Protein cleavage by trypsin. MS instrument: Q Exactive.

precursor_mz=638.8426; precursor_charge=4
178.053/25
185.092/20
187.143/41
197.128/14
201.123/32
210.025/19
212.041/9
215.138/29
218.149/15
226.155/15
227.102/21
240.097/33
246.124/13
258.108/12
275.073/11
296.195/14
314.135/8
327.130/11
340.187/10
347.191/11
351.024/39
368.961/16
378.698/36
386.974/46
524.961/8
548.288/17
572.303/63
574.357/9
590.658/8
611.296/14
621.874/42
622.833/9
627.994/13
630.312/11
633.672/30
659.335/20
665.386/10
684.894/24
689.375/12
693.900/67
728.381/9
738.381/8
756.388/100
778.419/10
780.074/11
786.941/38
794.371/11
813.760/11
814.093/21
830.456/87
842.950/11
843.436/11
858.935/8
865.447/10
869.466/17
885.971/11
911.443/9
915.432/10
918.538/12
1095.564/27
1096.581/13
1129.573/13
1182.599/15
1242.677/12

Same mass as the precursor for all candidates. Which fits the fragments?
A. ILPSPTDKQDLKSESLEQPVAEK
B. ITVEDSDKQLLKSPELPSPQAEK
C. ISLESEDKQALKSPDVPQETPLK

It is B, ITVEDSDKQLLKSPELPSPQAEK. The b and y ions that match come to 6 for A, 13 for B and 3 for C.

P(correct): 0.98
Peak labels: 347.191 y3, 572.303 y5, 659.335 y6, 756.388 y7, 378.698 y7++, 869.466 y8, 1095.564 y10, 548.288 y10++, 1182.599 y11, 780.074 y21+++, 813.760 y22+++, 215.138 b2, 1129.573 b10, 738.381 y7-H2O, 197.128 b2-H2O, 296.195 b3-H2O, 187.143 a2, 314.135 internal-SPE, 340.187 internal-PEL, 814.093 y22+++ M+1